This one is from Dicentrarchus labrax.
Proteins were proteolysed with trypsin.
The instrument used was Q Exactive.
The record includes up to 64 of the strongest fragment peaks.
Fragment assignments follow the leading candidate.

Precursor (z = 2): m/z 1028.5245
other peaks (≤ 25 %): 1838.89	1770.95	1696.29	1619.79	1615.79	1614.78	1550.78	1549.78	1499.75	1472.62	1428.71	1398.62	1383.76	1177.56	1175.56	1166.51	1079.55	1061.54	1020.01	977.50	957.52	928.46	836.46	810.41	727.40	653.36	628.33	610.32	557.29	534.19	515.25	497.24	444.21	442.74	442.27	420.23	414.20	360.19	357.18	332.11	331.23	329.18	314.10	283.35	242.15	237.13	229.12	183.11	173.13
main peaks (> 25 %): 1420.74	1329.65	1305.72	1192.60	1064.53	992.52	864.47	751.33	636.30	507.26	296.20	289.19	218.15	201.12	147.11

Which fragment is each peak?
1329.65 y12; 218.15 y2; 1064.53 y10; 992.52 b9; 289.19 y3; 507.26 y5; 751.33 y7; 636.30 y6; 201.12 b2; 1420.74 b13; 147.11 y1; 1305.72 b12; 296.20 b3-H2O; 242.15 int. LQ; 1428.71 y13; 1079.55 b10; 314.10 int. DES-H2O; 1615.79 y15+i; 557.29 b5; 183.11 b2-H2O; 1499.75 y14; 1175.56 y11-NH3; 977.50 y9; 1614.78 y15; 928.46 y17^2; 444.21 int. SLQD; 1550.78 b14+i; 1619.79 b15-NH3; 420.23 y4; 173.13 a2; 357.18 int. LQD; 628.33 b6; 332.11 int. DES; 329.18 int. SLQ; 1838.89 b17; 442.27 b4; 1061.54 b10-H2O; 610.32 b6-H2O; 229.12 int. ID; 1549.78 b14; 237.13 int. VH; 414.20 int. QDAV; 727.40 b7; 1020.01 precursor-NH3^2; 653.36 b12^2

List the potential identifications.
LSLQDAVHQSIIDESMAAK, probability 0.99